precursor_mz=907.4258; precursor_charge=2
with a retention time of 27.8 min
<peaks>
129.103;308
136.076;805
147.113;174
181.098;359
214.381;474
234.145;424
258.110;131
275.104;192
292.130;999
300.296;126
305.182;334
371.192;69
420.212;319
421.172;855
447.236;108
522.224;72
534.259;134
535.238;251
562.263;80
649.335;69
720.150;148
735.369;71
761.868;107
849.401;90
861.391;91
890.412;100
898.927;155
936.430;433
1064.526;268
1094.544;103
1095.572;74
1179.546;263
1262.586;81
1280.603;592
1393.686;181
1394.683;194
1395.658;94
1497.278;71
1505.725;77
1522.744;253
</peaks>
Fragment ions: 147.113 (y1 +K), 234.145 (y2 +S), 305.182 (y3 +A), 420.212 (y4 +D), 535.238 (y5 +D), 849.401 (y8 +NTV), 936.430 (y9 +S), 1064.526 (y10 +K), 1179.546 (y11 +D), 1280.603 (y12 +T), 1393.686 (y13 +I), 1522.744 (y14 +E), 761.868 (y14^2), 292.130 (b2 +YQ), 421.172 (b3 +E), 534.259 (b4 +I), 129.103 (y1-18), 275.104 (b2-17), 1262.586 (b11-17), 258.110 (int QE), 371.192 (int QEI), 136.076 (imm Y), 1394.683 (y13 M+1)
Peptide: YQEITDKSNTVDDASK
Confidence: near certain, 99%
Modifications: none
Chemical formula: C75H120N20O32
Calculated monoisotopic mass: 1812.8378 Da
Precursor mass error: -0.4 ppm
Explained intensity: 77%
Cleavages seen: 12 of 15
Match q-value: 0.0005
Protein: Signal peptide peptidase (PF3D7_1457000, Q8IKQ9)
Species: Plasmodium falciparum
Precursor neutral mass: 1812.837 Da
Stretches of unproven order: Y1-Q2, N9-V11

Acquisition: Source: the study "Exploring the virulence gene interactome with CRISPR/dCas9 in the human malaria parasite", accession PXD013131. Sampled organism(s): Plasmodium falciparum 3D7. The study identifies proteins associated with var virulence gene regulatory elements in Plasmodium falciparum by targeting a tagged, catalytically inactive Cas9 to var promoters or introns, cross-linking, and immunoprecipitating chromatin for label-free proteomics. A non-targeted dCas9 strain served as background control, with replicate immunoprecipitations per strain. Conditions of this sample: strain: 3D7. Peptides were produced with trypsin as the protease. How were the spectra acquired? On Q Exactive HF-X, using HCD.